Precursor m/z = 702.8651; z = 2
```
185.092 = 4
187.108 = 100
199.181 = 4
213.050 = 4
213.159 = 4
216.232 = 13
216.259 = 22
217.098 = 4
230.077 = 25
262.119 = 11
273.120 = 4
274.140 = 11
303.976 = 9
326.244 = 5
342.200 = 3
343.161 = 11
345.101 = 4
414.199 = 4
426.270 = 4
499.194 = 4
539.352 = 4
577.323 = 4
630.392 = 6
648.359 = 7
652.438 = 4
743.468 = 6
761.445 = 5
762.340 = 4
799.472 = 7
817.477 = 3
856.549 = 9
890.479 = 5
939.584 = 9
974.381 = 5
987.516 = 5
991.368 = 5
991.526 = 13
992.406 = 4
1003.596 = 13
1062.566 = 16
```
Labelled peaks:
- y(5), 577.323
- y(6), 648.359
- y(7), 761.445
- y(8), 890.479
- y(9), 991.526
- y(10), 1062.566
- b(2), 230.077
- b(3), 343.161
- b(4), 414.199
- b(2)-NH3, 213.050
Putative peptide: DNLATELAELTSK (99%)
Mods: none
Monoisotopic mass: 1403.7144 Da
Matched intensity: 25%
Bond coverage: 7 of 12
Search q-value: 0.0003
From protein: Moesin b (msnb, E7F638)
Location: 413-425
Neutral mass: 1403.716 Da

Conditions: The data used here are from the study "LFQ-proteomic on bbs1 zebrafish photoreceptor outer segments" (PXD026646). Sample origin: Danio rerio. Sample conditions: material: photoreceptor outer segments (retina); genotype: wild type sibling; time: adult, 5 months; extract: sucrose gradient enriched outer segments. Protease: trypsin. Run on Q Exactive HF, fragmented with HCD.